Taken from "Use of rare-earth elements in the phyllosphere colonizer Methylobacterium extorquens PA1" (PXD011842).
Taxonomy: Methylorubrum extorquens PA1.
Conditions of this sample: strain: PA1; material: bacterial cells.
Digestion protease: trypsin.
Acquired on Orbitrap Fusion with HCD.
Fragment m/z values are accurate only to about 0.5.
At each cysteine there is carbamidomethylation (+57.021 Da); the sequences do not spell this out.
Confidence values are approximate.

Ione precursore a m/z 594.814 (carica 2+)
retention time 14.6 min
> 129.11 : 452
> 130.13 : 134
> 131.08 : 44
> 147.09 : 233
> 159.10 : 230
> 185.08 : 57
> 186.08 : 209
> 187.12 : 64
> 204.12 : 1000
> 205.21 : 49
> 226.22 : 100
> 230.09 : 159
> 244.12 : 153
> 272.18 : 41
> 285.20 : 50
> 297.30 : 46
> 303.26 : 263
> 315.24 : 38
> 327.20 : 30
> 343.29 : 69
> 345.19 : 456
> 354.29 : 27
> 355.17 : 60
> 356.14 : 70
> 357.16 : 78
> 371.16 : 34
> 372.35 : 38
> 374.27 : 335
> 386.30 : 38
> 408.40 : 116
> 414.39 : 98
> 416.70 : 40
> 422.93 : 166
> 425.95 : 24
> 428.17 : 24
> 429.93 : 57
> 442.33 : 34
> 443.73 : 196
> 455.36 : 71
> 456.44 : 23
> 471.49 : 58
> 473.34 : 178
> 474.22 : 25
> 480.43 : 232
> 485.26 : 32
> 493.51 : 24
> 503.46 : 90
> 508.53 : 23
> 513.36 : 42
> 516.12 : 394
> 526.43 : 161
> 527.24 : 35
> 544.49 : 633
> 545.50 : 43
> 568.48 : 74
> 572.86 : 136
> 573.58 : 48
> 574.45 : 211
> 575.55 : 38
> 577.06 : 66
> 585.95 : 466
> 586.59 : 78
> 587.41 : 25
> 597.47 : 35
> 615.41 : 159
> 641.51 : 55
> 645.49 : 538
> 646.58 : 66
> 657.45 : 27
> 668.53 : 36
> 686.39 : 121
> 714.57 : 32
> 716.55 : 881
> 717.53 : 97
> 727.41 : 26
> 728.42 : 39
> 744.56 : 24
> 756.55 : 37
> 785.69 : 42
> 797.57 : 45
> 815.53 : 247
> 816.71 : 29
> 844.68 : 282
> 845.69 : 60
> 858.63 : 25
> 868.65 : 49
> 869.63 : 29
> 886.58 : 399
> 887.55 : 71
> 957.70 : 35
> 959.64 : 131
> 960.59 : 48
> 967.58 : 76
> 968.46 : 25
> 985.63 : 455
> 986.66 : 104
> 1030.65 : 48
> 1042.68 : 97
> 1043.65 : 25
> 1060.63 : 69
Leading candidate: TGADKAAAEAVGK, probability 0.99
Formula: C49H85N15O19; Explained intensity: 78%; Bonds covered: 11 of 12; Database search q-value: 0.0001; Protein match: Large ribosomal subunit protein uL18 (rplR, A9W4S4); Location: 67-79; Neutral mass: 1187.613 Da
Annotation:
mz,ion
129.11,y1-H2O
147.09,y1
159.10,b2
186.08,y2-H2O
204.12,y2
230.09,b3
303.26,y3
327.20,b4-H2O
345.19,b4
374.27,y4
408.40,b9^2+
422.93,y9^2+
455.36,b5-H2O
473.34,b5
474.22,b5 13C
480.43,y10^2+
503.46,y5
516.12,y11^2+
526.43,b6-H2O
544.49,b6 or y12^2+
574.45,y6
575.55,y6 13C
585.95,p-H2O^2+
597.47,b7-H2O
615.41,b7
645.49,y7
646.58,y7 13C
668.53,b8-H2O
686.39,b8
716.55,y8
717.53,y8 13C
797.57,b9-H2O
815.53,b9
816.71,b9 13C
844.68,y9
845.69,y9 13C
868.65,b10-H2O
886.58,b10
887.55,b10 13C
959.64,y10
960.59,y10 13C
967.58,b11-H2O
985.63,b11
986.66,b11 13C
1030.65,y11
1042.68,b12
1043.65,b12 13C